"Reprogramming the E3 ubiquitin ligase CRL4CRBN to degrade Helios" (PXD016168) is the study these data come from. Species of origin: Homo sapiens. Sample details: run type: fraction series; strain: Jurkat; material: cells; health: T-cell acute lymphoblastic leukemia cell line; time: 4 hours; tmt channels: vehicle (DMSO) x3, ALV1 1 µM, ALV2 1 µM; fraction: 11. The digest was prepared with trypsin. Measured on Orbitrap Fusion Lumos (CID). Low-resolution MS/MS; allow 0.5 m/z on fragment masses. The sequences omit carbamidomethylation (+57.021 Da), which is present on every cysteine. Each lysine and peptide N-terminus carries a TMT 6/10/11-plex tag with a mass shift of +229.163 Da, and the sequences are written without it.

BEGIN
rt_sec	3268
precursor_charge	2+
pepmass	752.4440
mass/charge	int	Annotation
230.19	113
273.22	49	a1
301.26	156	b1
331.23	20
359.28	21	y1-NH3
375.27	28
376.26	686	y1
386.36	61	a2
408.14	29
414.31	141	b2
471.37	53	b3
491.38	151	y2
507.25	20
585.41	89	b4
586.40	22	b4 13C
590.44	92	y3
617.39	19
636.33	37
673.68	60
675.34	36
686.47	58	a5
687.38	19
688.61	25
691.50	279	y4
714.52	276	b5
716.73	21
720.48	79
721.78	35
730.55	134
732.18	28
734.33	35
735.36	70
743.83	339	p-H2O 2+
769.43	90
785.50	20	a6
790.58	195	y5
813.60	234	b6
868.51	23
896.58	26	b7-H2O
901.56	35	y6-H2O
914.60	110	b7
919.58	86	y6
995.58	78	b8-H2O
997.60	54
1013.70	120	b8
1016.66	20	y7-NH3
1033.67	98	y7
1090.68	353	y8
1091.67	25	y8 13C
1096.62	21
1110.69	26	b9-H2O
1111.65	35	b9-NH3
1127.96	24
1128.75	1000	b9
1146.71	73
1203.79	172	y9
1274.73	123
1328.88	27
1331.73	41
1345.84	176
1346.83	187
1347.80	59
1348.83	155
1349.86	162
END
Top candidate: AIGNEVTVDK (prob. 0.99)
Mods: only the fixed ones; Formula: C60[13C]8H116N14[15N]2O21; Error: +1.6 ppm; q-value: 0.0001